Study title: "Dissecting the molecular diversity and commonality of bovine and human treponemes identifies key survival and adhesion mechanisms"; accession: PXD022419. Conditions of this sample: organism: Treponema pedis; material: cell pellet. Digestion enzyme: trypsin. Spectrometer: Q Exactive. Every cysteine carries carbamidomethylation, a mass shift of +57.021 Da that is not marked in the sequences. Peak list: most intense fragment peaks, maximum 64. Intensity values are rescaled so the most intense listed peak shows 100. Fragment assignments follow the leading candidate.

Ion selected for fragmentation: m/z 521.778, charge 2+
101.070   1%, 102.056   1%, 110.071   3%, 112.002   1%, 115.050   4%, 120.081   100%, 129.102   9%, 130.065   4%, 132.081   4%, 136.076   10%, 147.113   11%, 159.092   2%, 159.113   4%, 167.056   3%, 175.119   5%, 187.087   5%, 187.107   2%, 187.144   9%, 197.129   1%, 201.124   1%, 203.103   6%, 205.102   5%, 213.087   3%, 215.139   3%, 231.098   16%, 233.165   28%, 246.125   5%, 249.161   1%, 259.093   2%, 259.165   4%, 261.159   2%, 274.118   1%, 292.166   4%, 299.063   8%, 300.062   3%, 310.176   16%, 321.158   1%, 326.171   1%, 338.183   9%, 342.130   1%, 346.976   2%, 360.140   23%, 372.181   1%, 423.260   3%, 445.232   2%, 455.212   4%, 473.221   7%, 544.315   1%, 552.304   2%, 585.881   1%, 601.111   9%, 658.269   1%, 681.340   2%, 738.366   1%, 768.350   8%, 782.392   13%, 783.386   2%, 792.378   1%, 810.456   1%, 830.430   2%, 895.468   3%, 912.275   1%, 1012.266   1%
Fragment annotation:
- y1 +K, 147.113
- y2 +Y, 310.176
- y3 +I, 423.260
- y4 +E, 552.304
- y5 +E, 681.340
- y6 +T, 782.392
- y7 +L, 895.468
- b2 +FL, 261.159
- y1-H2O, 129.102
- y2-H2O, 292.166
- a2, 233.165
- int(LT-CO), 187.144
- int(LT-H2O), 197.129
- int(TE-CO), 203.103
- int(TE-H2O), 213.087
- int(LT), 215.139
- int(TE), 231.098
- int(EE), 259.093
- int(TEE-H2O), 342.130
- int(TEE), 360.140
- int(LTEE), 473.221
- imm. E, 102.056
- imm. F, 120.081
- imm. Y, 136.076
Assignment: FLTEEIYK
Probability correct: 99%
Modifications: none
Elemental formula: C50H75N9O15
Monoisotopic mass: 1041.5383 Da
Backbone bonds with an ion: 7 of 7
Source protein: Asparagine--tRNA ligase (asnC, S5ZWS3)
Observed mass: 1041.541 Da